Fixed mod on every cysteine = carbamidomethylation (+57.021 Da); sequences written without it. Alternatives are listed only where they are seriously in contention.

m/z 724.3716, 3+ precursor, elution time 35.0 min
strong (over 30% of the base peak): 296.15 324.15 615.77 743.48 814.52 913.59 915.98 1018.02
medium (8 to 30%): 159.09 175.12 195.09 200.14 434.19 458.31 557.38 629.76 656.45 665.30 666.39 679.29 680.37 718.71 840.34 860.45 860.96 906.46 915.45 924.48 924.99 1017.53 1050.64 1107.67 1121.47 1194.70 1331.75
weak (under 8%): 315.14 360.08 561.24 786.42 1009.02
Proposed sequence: HWQMQEHSGHVASVVAIVR (confidence 0.99)
Modifications: none | Chemical formula: C95H147N31O26S | Explained intensity: 86% | Neutral mass: 2170.093 Da | Residues the ladder does not order: M4-E6, A16-V18
Marked peaks:
mz,ion
159.09,immonium W
175.12,y1
195.09,internal-GH
296.15,a2
315.14,internal-WQ
324.15,b2
434.19,b3-18
458.31,y4
557.38,y5
561.24,b9^2
629.76,b10^2
656.45,y6
666.39,y13^2
743.48,y7
786.42,y15-17^2
814.52,y8
840.34,b6
860.45,y16^2
860.96,y16^2 isotope
913.59,y9
915.98,y17-17^2
924.48,y17^2
924.99,y17^2 isotope
1009.02,y18-17^2
1017.53,y18^2
1018.02,y18^2 isotope
1050.64,y10
1107.67,y11
1121.47,b9
1194.70,y12
1331.75,y13

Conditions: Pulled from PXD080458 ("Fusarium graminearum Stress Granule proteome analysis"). The specimen is from Fusarium graminearum. Sample conditions: extract: stress granule-enriched fraction. Protease for the digest: trypsin. Acquisition instrument: Q Exactive.